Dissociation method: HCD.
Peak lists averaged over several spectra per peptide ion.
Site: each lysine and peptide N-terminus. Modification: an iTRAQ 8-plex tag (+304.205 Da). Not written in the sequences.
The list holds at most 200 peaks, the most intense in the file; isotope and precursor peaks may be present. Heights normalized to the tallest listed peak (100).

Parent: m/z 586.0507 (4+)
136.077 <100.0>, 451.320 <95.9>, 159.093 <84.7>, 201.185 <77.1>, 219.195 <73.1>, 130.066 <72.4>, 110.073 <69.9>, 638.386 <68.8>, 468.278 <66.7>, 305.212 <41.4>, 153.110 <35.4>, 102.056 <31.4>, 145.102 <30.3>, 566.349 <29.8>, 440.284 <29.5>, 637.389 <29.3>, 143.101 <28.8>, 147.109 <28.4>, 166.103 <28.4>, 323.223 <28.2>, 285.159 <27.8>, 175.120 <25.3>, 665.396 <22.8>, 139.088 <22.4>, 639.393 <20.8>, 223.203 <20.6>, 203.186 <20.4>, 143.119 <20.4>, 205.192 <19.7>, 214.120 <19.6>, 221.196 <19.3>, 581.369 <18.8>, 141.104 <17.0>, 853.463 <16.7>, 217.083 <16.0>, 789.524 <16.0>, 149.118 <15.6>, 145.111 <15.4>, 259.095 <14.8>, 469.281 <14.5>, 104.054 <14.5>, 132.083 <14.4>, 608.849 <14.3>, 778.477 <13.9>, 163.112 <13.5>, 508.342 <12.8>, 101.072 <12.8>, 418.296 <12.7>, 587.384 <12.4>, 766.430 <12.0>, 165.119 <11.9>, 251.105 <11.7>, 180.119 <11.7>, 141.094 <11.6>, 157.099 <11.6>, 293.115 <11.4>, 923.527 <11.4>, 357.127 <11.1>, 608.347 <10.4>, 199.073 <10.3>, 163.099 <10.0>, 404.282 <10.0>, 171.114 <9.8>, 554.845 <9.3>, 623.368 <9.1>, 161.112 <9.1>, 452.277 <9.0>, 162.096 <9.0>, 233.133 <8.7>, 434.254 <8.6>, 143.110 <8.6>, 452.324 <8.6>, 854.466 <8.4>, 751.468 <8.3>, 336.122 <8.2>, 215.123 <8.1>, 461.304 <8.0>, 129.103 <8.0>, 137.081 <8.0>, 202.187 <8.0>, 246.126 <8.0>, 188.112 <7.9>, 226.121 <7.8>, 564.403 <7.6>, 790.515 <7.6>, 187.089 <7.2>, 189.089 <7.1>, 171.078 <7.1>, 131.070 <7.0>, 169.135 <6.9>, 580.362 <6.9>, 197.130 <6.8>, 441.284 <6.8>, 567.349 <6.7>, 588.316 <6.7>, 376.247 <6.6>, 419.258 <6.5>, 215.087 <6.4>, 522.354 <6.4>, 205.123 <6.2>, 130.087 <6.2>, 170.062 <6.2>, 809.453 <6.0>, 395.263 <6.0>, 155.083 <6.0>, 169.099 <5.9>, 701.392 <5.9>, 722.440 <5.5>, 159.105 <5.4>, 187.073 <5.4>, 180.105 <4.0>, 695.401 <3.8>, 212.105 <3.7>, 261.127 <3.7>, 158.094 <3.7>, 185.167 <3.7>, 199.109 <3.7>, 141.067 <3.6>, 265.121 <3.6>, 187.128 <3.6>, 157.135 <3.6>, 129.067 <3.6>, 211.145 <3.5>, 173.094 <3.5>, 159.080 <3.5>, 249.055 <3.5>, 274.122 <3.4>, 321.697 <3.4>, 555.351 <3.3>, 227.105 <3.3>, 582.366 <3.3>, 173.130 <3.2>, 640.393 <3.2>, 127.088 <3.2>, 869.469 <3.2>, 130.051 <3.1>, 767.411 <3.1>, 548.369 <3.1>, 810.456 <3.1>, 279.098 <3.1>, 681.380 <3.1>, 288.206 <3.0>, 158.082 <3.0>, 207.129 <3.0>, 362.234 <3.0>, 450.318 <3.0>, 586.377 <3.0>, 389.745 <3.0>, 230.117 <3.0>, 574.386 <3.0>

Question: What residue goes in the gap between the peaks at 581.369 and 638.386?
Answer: The match is glycine (G): gap 57.017, residue mass 57.021.

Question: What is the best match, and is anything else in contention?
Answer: YLGIGDYESWSEADK
Conf.: confident

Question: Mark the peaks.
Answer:
mz,ion
451.320,y1 +K
566.349,y2 +D
637.389,y3 +A
766.430,y4 +E
853.463,y5 +S
468.278,b1 +Y
581.369,b2 +L
638.386,b3 +G
751.468,b4 +I
923.527,b6 +GD
440.284,a1
336.122,int GDY
102.056,imm E
136.077,imm Y
159.093,imm W
305.212,whole tag
137.081,imm Y isotope
441.284,a1 isotope
452.324,y1 isotope
469.281,b1 isotope
567.349,y2 isotope
582.366,b2 isotope
639.393,b3 isotope
640.393,b3 2nd isotope
854.466,y5 isotope

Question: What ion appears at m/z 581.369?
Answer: m/z 581.369 represents b2, namely the first 2 residues (YL), charge 1+.